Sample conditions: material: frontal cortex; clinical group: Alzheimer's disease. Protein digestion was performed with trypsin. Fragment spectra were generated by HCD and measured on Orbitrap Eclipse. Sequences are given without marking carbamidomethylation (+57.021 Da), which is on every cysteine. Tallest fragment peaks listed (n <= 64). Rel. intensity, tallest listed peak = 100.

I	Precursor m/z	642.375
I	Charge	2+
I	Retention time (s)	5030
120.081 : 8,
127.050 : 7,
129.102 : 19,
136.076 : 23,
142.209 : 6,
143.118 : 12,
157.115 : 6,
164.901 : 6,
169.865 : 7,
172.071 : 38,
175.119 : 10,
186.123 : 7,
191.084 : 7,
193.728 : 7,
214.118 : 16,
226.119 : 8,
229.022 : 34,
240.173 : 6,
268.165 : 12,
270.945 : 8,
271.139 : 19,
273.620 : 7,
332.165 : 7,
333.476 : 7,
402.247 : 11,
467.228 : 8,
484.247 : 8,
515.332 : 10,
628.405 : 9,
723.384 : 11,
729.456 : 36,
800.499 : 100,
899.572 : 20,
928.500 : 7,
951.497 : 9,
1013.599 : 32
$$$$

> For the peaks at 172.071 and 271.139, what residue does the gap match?
The step is 99.068; valine (V) has residue mass 99.068 and matches it.

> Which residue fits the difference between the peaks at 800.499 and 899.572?
Gap: 99.073 | Match: valine (V) | Residue mass: 99.068

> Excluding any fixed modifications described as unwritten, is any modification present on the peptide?
No, none to report.

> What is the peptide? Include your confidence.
{"GNVNVATLLLNR": 0.99}

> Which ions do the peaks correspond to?
800.499  y7
172.071  b2
729.456  y6
1013.599  y9
899.572  y8
271.139  b3
214.118  NV internal
402.247  y3
175.119  y1
515.332  y4
628.405  y5
484.247  b5
467.228  b5-NH3
186.123  NV-CO internal